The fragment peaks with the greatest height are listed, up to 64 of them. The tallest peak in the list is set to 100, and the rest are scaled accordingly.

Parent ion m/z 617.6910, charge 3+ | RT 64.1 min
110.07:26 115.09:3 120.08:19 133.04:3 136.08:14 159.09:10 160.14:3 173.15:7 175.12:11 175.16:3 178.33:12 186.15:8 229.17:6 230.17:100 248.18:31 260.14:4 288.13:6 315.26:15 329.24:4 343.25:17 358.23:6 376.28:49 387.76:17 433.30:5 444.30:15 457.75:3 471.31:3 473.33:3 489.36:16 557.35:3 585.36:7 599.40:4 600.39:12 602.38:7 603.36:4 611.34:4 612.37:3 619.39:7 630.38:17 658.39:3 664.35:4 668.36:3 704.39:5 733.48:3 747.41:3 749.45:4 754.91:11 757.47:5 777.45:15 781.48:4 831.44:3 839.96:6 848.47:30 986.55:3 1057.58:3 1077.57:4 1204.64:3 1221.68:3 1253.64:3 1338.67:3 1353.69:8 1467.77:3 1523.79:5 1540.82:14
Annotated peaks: y1 = 376.28 | y2 = 489.36 | y4^2 = 387.76 | y8 = 1221.68 | y8^2 = 611.34 | y9^2 = 704.39 | y10^2 = 754.91 | b1 = 343.25 | b2 = 444.30 | b3 = 630.38 | b4 = 777.45 | b7 = 1077.57 | y3-H2O = 600.39 | y4-NH3 = 757.47 | y6-NH3 = 986.55 | y7-NH3 = 1057.58 | b3-H2O = 612.37 | a1 = 315.26 | a4 = 749.45 | internal TW-CO = 260.14 | internal TW = 288.13 | immonium F = 120.08 | immonium W = 159.09 | cleaved tag = 230.17
Proposed sequence: [+229.1629]-ITWFANDREIK[+229.1629] [near certain, 99%]
Formula: C80[13C]8H137N19[15N]2O22
Theoretical neutral mass: 1850.0456 Da
Precursor mass error: +3.0 ppm
Explained intensity: 56%
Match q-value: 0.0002
Protein match: Titin (TTN, Q8WZ42)
Residues: 5258-5268
Protein's organism: Homo sapiens
Neutral mass: 1850.051 Da
Residues the ladder does not order: A5-D7, R8-E9

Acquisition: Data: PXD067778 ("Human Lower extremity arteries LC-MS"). The sample was obtained from Homo sapiens. Peptides were produced with trypsin as the protease. For these measurements the instrument was TripleTOF 5600 and fragmentation was done by HCD.